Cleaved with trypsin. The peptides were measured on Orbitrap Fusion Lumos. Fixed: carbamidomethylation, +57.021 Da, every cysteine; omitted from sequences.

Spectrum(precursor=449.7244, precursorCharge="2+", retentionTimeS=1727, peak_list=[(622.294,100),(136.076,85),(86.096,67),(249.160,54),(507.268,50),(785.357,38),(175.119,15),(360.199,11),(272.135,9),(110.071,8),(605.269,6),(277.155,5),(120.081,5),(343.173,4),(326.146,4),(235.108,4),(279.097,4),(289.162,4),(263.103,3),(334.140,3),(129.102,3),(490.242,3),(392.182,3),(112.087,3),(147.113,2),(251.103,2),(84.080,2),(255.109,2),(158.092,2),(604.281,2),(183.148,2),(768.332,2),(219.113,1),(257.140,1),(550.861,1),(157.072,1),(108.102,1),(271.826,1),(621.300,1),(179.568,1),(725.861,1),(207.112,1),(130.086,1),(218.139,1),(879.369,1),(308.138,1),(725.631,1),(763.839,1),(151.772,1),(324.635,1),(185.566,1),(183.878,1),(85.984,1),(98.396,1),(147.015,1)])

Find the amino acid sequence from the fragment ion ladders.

The precursor has m/z 449.7244 and charge 2+, which gives a neutral mass of 897.434 Da.

y ions in order from the C-terminus, measured from water plus a proton (19.018):
y1 175.119: +156.101 = R
y2 289.162: +114.043 = N
y3 360.199: +71.037 = A
y4 507.268: +147.069 = F
y5 622.294: +115.026 = D
y6 785.357: +163.063 = Y
The gap from the last y ion to the whole peptide (MH+) is 113.08, which corresponds to L/I

Start at 1.007 (a proton) and follow the b series from the N-terminus:
b2 277.155: +276.148 = possibly L/I + Y
b3 392.182: +115.027 = D

Spectrum assigned to LYDFANR (calc. 897.434 Da). The mass differences alone cannot distinguish L from I.

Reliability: 99%
Annotation:
imm(L/I): 86.096
imm(R-NH3): 112.087
imm(F): 120.081
imm(Y): 136.076
y1-NH3: 158.092
y1: 175.119
FA internal: 219.113
DF-CO internal: 235.108
a2: 249.160
YD-CO internal: 251.103
DF internal: 263.103
y2-NH3: 272.135
b2: 277.155
YD internal: 279.097
y2: 289.162
DFA internal: 334.140
y3-NH3: 343.173
y3: 360.199
b3: 392.182
y4-NH3: 490.242
y4: 507.268
y5-H2O: 604.281
y5-NH3: 605.269
y5: 622.294
y6-NH3: 768.332
y6: 785.357